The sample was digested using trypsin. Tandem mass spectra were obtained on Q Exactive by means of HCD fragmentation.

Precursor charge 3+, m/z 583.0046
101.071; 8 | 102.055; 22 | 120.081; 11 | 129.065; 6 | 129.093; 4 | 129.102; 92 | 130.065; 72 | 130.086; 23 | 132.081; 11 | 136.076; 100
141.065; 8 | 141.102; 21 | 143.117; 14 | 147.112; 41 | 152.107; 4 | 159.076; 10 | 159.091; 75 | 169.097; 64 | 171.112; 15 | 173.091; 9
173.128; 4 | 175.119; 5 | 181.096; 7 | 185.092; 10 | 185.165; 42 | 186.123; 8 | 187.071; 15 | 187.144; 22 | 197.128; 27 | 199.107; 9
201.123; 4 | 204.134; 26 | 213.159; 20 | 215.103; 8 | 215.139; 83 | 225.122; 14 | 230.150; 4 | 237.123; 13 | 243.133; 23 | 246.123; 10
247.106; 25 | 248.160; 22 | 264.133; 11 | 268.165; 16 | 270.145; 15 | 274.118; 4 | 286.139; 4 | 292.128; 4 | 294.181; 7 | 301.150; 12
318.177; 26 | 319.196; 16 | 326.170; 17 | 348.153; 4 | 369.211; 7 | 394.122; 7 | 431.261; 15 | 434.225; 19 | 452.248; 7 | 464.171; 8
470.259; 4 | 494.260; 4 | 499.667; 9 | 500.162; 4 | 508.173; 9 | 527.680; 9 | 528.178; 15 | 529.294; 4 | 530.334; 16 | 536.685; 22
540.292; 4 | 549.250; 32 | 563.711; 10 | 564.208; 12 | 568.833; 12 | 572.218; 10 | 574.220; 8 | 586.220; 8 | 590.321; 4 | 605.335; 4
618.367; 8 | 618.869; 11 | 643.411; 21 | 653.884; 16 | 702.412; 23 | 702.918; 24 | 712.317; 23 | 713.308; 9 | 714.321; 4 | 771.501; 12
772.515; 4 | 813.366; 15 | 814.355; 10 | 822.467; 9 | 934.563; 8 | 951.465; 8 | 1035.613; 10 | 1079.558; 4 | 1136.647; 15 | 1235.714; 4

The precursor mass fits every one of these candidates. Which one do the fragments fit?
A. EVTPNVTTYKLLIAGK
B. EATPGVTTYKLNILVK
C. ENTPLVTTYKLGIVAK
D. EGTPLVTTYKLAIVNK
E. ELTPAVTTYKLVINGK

Chosen: E (ELTPAVTTYKLVINGK). Matched b and y ions per candidate: 2 for A, 1 for B, 1 for C, 2 for D and 16 for E.

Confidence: confident
Annotation:
a1: 102.055
y1-H2O: 129.102
y1-NH3: 130.086
immonium Y: 136.076
y1: 147.112
y2-H2O: 186.123
y2: 204.134
a2: 215.139
b2-H2O: 225.122
b2: 243.133
int. PAV: 268.165
int. TPA: 270.145
y3-NH3: 301.150
y3: 318.177
b3-H2O: 326.170
int. TPAV: 369.211
y4: 431.261
int. PAVTT: 470.259
b5-H2O: 494.260
y5: 530.334
y10++: 568.833
y11++: 618.367
y11++ isotope: 618.869
y6: 643.411
y12++: 653.884
y13++: 702.412
y13++ isotope: 702.918
y7: 771.501
y8: 934.563
y9: 1035.613
y10: 1136.647
y11: 1235.714